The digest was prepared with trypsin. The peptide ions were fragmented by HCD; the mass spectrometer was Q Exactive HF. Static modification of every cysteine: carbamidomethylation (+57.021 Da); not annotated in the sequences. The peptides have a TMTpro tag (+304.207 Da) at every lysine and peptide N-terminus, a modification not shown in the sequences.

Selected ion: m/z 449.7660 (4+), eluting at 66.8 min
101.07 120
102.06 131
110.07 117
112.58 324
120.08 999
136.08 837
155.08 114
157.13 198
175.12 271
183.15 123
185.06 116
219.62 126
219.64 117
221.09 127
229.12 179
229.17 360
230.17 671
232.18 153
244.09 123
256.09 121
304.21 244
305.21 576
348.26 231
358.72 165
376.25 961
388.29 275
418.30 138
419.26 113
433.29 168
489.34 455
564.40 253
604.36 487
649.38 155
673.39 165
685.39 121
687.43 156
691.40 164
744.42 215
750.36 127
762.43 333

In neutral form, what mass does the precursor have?
1795.035 Da, i.e. (m/z − 1.00728) × 4.

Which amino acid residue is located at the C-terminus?
Lysine, K.

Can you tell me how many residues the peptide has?
The peptide has 11 residues.

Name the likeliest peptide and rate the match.
ALDSALDQNLK [secure]

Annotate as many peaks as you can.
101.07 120 Q immonium
102.06 131 ?
110.07 117 ?
112.58 324 ?
120.08 999 ?
136.08 837 ?
155.08 114 ?
157.13 198 ?
175.12 271 ?
183.15 123 ?
185.06 116 ?
219.62 126 ?
219.64 117 ?
221.09 127 ?
229.12 179 ?
229.17 360 ?
230.17 671 ?
232.18 153 ?
244.09 123 ?
256.09 121 ?
304.21 244 ?
305.21 576 tag ion
348.26 231 a1
358.72 165 ?
376.25 961 b1
388.29 275 ?
418.30 138 ?
419.26 113 ?
433.29 168 ?
489.34 455 b2
564.40 253 y2
604.36 487 b3
649.38 155 ?
673.39 165 b4-H2O
685.39 121 ?
687.43 156 ?
691.40 164 b4
744.42 215 b5-H2O
750.36 127 ?
762.43 333 b5

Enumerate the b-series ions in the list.
b1, b2, b3, b4 and b5.